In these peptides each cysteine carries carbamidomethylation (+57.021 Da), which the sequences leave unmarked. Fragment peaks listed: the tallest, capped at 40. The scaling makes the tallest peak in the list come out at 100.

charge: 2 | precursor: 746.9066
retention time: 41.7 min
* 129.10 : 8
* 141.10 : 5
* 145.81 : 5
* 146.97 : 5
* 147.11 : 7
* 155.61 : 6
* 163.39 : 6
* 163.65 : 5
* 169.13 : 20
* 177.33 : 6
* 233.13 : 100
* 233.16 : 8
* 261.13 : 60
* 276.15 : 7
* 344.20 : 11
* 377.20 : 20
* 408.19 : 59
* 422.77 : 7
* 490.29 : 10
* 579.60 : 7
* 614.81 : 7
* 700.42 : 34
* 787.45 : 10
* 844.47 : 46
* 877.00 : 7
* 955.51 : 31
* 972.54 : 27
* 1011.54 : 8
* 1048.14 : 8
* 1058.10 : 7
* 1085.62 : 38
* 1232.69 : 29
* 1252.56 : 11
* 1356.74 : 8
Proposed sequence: M[+15.9949]IFLQGSPILTEK - 99%
Elemental formula: C68H113N15O20S; Explained intensity: 78%; Cleavages seen: 10 of 12; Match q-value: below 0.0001; Species: Flavobacterium johnsoniae
Peak assignments: 147.11: y1, 276.15: y2, 377.20: y3, 490.29: y4, 700.42: y6, 787.45: y7, 844.47: y8, 972.54: y9, 1085.62: y10, 1232.69: y11, 261.13: b2, 408.19: b3, 129.10: y1-H2O, 955.51: y9-NH3, 344.20: b3-CH4SO, 233.13: a2

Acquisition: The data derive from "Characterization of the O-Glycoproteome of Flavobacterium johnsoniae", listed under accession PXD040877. Derived from Flavobacterium johnsoniae UW101. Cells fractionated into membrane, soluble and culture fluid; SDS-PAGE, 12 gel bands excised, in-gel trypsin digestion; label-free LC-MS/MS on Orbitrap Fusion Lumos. Conditions of this sample: strain: UW101; extract: SDS-PAGE gel bands, trypsin digest. Cleavage enzyme: trypsin. Which instrument? Orbitrap Fusion Lumos.